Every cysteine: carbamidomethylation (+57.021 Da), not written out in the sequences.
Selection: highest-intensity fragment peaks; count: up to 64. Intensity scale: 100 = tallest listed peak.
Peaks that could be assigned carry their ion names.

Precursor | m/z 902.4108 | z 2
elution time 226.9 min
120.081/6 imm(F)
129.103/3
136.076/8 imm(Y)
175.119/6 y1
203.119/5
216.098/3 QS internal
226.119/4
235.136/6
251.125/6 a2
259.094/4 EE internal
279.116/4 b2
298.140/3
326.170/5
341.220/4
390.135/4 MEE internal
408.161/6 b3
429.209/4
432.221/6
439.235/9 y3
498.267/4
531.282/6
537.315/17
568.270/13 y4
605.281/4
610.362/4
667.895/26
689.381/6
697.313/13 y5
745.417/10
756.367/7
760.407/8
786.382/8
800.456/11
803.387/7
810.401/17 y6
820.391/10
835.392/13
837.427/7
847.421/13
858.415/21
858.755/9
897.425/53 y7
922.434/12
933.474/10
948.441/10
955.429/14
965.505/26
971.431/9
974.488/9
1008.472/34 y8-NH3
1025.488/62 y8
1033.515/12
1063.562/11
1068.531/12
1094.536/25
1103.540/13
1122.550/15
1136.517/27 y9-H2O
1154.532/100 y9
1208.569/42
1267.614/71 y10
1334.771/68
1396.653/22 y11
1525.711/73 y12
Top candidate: FMEELEQSLEEYTR
Confidence in the match: very strong
Chemical formula: C78H118N18O29S | Precursor error: +2.1 ppm | Intensity explained: 51% | Bond coverage: 11 of 13 | Residues the ladder does not order: F1-M2, Y12-T13

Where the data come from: Organisms in this study: Homo sapiens and Toxoplasma gondii RH. The sample: strain: RH AP2XII-1 mAID / AP2XI-2 mAID; material: infected human foreskin fibroblast cells; genotype: AP2XII-1 and AP2XI-2 conditional double knockdown (auxin-inducible degron); treatment: indole-3-acetic acid (AP2 depletion); time: 48 h; medium: DMEM with 10% fetal bovine serum. The peptides result from digestion with trypsin. Measured on Q Exactive HF.